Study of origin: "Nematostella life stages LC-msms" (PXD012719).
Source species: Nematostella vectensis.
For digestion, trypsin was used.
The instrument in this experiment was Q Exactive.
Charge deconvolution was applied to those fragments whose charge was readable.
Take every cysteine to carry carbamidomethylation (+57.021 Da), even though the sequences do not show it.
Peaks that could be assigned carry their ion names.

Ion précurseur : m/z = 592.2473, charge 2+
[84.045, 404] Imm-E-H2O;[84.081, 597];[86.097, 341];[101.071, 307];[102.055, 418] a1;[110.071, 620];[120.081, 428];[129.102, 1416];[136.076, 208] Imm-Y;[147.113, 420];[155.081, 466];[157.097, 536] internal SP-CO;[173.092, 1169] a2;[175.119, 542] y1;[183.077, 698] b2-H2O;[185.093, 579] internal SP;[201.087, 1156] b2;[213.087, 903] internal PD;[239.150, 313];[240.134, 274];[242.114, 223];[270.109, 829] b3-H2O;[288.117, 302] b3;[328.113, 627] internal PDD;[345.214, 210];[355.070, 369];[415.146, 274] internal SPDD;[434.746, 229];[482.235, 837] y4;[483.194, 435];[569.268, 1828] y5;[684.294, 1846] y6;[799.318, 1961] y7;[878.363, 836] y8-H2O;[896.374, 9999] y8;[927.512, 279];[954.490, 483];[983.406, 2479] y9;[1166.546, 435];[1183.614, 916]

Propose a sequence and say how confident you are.
EASPDDSGSYR, probability 99%

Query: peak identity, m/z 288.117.
Identity of m/z 288.117: b3 - the first 3 residues (EAS), charge 1+.

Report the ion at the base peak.
The ion at m/z 896.374 is y8, corresponding to the last 8 residues (PDDSGSYR), charge 1+.

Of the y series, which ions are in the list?
y1, y4, y5, y6, y7, y8 and y9.